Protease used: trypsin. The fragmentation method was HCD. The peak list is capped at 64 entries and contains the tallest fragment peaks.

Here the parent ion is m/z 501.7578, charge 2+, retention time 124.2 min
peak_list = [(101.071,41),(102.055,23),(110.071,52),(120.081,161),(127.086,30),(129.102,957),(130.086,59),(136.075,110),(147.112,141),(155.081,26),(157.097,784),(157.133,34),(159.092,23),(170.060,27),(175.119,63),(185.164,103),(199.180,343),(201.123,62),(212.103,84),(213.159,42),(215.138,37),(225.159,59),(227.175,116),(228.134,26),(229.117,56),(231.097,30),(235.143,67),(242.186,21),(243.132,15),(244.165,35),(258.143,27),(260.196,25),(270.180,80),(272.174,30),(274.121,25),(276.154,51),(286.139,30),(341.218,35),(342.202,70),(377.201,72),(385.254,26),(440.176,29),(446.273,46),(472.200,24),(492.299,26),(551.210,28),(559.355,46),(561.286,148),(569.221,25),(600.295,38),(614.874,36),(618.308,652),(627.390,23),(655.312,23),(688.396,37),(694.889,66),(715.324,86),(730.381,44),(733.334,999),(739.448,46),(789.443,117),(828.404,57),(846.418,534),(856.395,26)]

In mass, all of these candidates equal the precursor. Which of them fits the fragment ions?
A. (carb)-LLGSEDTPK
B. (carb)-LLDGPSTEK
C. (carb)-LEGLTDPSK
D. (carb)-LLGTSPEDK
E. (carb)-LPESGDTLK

Answer B: (carb)-LLDGPSTEK. The matched b and y ions number 7 for A, 10 for B, 5 for C, 6 for D and 5 for E.

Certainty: 0.99
Matched peaks:
  733.33 y7
  129.10 a1
  157.10 b1
  618.31 y6
  846.42 y8
  561.29 y5
  147.11 y1
  715.32 y7-H2O
  270.18 b2
  377.20 y3
  201.12 int(LD-CO)
  130.09 y1-NH3
  828.40 y8-H2O
  229.12 int(LD)
  276.15 y2
  600.30 y6-H2O
  127.09 int(GP-CO)
  286.14 int(LDG)
  231.10 int(TE)
  258.14 y2-H2O
  856.40 b8
  155.08 int(GP)
  102.06 imm. E
  242.19 a2